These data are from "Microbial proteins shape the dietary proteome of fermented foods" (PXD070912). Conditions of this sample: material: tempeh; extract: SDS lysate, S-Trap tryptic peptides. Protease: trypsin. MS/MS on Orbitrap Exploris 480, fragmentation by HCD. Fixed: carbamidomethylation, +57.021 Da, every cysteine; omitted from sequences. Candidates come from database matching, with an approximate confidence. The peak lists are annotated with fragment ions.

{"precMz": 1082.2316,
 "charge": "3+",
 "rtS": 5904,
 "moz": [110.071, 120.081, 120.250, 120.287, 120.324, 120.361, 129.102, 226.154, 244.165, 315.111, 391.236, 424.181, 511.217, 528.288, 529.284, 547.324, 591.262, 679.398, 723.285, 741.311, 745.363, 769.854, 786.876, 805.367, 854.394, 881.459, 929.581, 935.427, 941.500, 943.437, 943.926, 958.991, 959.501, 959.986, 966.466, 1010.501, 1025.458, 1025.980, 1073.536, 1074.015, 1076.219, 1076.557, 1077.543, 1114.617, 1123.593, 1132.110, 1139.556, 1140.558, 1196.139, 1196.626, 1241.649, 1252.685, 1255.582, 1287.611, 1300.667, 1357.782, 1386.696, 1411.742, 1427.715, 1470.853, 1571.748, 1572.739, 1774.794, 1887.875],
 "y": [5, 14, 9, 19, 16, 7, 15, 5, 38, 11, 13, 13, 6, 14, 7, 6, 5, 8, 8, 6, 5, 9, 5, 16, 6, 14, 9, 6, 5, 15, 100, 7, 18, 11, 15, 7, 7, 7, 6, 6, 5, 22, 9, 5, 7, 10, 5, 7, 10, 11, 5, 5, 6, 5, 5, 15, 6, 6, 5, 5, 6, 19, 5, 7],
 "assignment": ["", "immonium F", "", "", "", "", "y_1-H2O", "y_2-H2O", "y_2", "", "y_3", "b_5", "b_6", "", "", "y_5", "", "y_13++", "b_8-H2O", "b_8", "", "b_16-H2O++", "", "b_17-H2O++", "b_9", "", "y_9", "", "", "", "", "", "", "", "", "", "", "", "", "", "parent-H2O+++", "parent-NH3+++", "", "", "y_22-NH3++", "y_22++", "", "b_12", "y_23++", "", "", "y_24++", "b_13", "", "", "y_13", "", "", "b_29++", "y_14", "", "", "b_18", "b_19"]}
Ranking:
1. [-17.0265]-QSGPASTEIKSADEATAFIGENKVAIVGVFPK (90%)
Modified residues: cyclisation to pyroglutamate on the N-terminus
Monoisotopic mass: 3243.6663 Da
Precursor mass error: +2.0 ppm
Matched intensity: 41%
Backbone bonds with an ion: 13 of 31
Measured neutral mass: 3243.673 Da